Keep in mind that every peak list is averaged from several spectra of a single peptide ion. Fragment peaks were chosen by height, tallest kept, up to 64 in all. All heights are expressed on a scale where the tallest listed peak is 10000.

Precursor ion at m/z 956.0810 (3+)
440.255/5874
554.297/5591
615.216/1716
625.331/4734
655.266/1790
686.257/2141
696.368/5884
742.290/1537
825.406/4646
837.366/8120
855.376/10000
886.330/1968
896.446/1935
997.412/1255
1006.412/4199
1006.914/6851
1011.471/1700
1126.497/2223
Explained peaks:
y4: 440.255
y5: 554.297
y6: 625.331
y7: 696.368
y8: 825.406
y9: 896.446
y10: 1011.471
y11: 1126.497
y20(2+): 1006.412
b6: 655.266
b7: 742.290
b8: 855.376
y20-H2O(2+): 997.412
b8-H2O: 837.366
internal PASEDD: 615.216
y20(2+) 13C: 1006.914
First choice: FAGYDTSIPASEDDAAEDDAEAANPAPR
Est. probability: 0.90
Other candidates: none
Calculated monoisotopic mass: 2865.2213 Da
Explained intensity: 94%
Order not shown by the fragments: F1-T6, P9-E17, P25-R28

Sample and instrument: The sample material stems from Zea mays. The experiment used CID for fragmentation.